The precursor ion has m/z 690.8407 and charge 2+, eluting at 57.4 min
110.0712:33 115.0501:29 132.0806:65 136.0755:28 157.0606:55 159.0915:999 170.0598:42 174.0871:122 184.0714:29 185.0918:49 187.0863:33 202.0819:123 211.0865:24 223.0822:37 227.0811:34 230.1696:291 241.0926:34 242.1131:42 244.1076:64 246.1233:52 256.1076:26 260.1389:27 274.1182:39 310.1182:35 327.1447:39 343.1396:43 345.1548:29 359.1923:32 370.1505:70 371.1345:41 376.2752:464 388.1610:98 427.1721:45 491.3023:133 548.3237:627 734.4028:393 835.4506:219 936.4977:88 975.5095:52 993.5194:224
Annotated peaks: 376.2752 is y(1); 491.3023 is y(2); 548.3237 is y(3); 734.4028 is y(4); 835.4506 is y(5); 936.4977 is y(6); 993.5194 is y(7); 202.0819 is b(2); 388.1610 is b(3); 975.5095 is y(7)-H2O; 184.0714 is b(2)-H2O; 370.1505 is b(3)-H2O; 371.1345 is b(3)-NH3; 427.1721 is b(4)-H2O; 174.0871 is a(2); 244.1076 is int(WG); 246.1233 is int(SW-CO); 256.1076 is int(SW-H2O); 274.1182 is int(SW); 327.1447 is int(WGT-H2O); 345.1548 is int(WGT); 159.0915 is immonium W; 230.1696 is cleaved tag
Possible identities:
1. NSWGTTWGDK(tmt) 99%
Molecular formula: C59[13C]4H90N15[15N]O19 | Theoretical neutral mass: 1379.6673 Da | Precursor mass error: -0.3 ppm | Measured neutral mass: 1379.667 Da | Order taken from the database: N1-S2

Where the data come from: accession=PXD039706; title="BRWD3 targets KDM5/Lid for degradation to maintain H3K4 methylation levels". Source organism: Drosophila melanogaster. Protease for the digest: trypsin. Fragment spectra were generated by HCD and measured on Orbitrap Fusion.